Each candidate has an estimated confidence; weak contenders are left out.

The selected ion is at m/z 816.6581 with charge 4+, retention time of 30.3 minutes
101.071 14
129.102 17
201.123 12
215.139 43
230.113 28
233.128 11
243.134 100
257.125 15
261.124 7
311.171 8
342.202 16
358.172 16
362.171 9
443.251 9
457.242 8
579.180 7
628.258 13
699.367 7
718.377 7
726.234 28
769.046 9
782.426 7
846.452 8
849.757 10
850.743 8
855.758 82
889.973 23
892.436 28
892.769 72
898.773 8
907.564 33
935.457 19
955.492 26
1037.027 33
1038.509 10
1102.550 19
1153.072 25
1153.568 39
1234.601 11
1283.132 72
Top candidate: IEVTQQPYTMYMSQKEAAKADRFIQMR (0.99)
Formula: C142H227N39O43S3 | Calculated monoisotopic mass: 3262.5937 Da | Precursor mass error: +2.9 ppm | Bond coverage: 13 of 26 | Precursor neutral mass: 3262.603 Da | Residues the ladder does not order: I1-E2, E16-R27
Assignments: 101.071 (Q immonium); 201.123 (internal VT); 215.139 (a2); 230.113 (internal TQ); 233.128 (internal PY-CO); 243.134 (b2); 257.125 (internal QQ); 261.124 (internal PY); 342.202 (b3); 358.172 (internal TQQ); 362.171 (internal PYT); 443.251 (b4); 457.242 (internal VTQQ); 699.367 (b6); 718.377 (y12++); 769.046 (y19+++); 782.426 (y13++); 846.452 (y14++); 855.758 (y21+++); 889.973 (y15++); 955.492 (y16++); 1037.027 (y17++); 1102.550 (y18++); 1153.072 (y19++); 1153.568 (y19++ iso1); 1234.601 (y20++); 1283.132 (y21++)

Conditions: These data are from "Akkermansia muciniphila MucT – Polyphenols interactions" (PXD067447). The sample derives from Akkermansia muciniphila ATCC BAA-835. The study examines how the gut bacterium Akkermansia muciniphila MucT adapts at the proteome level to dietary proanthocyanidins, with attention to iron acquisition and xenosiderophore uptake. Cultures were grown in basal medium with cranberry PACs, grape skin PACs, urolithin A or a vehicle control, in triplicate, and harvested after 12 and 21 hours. Sample details: strain: MucT (ATCC BAA-835); material: cells; medium: basal medium; treatment: vehicle control; time: 21 h. Enzyme: trypsin. The peptide ions were fragmented by HCD; the mass spectrometer was Orbitrap Exploris 480.